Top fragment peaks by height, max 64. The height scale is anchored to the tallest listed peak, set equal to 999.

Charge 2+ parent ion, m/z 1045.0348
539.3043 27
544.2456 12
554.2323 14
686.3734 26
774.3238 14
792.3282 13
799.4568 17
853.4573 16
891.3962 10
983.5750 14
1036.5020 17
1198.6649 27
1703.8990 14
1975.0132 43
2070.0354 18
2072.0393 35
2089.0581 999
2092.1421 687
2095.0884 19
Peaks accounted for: 539.3043 (y4), 686.3734 (y5 +F), 799.4568 (y6 +L), 983.5750 (y8 +AL), 1198.6649 (y10 +SQ), 1703.8990 (y14), 1975.0132 (y17 +PSS), 792.3282 (b8), 891.3962 (b9 +V), 554.2323 (b6-H2O), 774.3238 (b8-H2O), 2089.0581 (p)
Leading candidate: GGPSSWGYVSQALLFHQVR
ID confidence: high, 90%
Competing matches: nothing close
Mods: none | Formula: C96H141N27O26 | Theoretical neutral mass: 2088.0541 Da | Error: +0.4 ppm | Cleavages seen: 8 of 18 | Protein: Solute carrier family 12 member 9 (Slc12a9, Q99MR3) | Measured neutral mass: 2088.055 Da | Order not fixed by the main ion series: P3-S5, W6-Y8, S10-Q11, A12-L13, H16-R19

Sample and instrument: Sample organism: Mus musculus. Protease for the digest: trypsin. Mass spectrometer: timsTOF Pro. Fragment peaks have been charge-reduced to 1+ wherever their charge could be determined.